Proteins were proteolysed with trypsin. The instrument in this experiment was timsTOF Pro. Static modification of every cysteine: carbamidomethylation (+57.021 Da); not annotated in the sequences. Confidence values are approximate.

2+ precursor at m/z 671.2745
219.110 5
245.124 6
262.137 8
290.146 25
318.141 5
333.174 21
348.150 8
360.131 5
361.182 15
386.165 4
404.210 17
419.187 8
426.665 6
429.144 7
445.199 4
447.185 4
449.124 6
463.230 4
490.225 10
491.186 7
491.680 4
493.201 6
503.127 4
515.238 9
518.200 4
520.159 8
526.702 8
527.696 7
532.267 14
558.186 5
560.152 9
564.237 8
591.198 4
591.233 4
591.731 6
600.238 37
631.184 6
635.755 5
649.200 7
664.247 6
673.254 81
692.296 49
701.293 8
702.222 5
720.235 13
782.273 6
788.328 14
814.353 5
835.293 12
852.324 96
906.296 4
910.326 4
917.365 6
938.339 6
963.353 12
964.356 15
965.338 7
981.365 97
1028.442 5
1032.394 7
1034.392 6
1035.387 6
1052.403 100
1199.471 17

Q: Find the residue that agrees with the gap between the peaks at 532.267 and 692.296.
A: Taking the difference yields 160.029, in agreement with cysteine (C) with carbamidomethylation, residue mass 160.031.

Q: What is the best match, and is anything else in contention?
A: AAFAECCQAADK - 0.99

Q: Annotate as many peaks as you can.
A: 262.137 y2 | 333.174 y3 | 404.210 y4 | 532.267 y5 | 692.296 y6 | 852.324 y7 | 426.665 y7 2+ | 981.365 y8 | 491.186 y8 2+ | 1052.403 y9 | 526.702 y9 2+ | 1199.471 y10 | 600.238 y10 2+ | 635.755 y11 2+ | 290.146 b3 | 361.182 b4 | 490.225 b5 | 938.339 b8 | 515.238 y5-NH3 | 835.293 y7-NH3 | 963.353 y8-H2O | 1034.392 y9-H2O | 591.233 y10-H2O 2+ | 591.731 y10-NH3 2+ | 219.110 int AF | 348.150 int FAE | 360.131 int CQA | 386.165 int QAAD | 419.187 int AFAE | 449.124 int CCQ | 520.159 int CCQA | 1035.387 y9-H2O isotope

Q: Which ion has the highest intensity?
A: Identity of m/z 1052.403: y9 - the last 9 residues (AECCQAADK), charge 1+.

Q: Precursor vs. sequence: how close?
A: Using the theoretical m/z of 671.2817, one obtains an error of -10.8 ppm.